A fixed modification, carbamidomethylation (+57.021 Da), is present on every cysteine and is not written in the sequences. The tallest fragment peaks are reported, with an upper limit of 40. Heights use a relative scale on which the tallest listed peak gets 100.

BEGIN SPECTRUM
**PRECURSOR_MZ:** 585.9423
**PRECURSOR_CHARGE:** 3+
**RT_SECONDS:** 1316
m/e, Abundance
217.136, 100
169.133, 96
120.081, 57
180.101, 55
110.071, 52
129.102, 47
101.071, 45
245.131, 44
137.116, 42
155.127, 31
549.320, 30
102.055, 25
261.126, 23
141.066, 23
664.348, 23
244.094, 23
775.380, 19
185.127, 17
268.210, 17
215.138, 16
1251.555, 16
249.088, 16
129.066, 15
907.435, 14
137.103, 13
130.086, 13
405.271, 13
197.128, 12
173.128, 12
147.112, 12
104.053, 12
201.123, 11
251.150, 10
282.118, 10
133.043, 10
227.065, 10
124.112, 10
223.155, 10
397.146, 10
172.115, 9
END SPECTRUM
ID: IMIM(+15.99)TDQDQDGSHIK(+8.01) - 60%; IM(+15.99)IMTDQDQDGSHIK(+8.01) - 35%
Explained peaks, taking the likeliest candidate:
- 217.136: a2
- 110.071: imm(H)
- 101.071: imm(Q)
- 245.131: b2
- 137.116: y1-H2O
- 155.127: y1
- 549.320: y5
- 664.348: y6
- 775.380: y7-NH3
- 268.210: y2
- 1251.555: y11
- 907.435: y8
- 405.271: y3
- 104.053: imm(M)
- 282.118: internal GSH
- 397.146: internal DGSH

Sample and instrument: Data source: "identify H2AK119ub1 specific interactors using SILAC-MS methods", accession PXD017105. Sample source (organism): Homo sapiens. Sample details: strain: HEK293T; material: nuclear extract pull-down; extract: mononucleosome pull-down, in-gel digest; bait: H2AK119ub1 mononucleosome and unmodified H2A mononucleosome mixed. The digesting enzyme was trypsin. Measured on Q Exactive (HCD).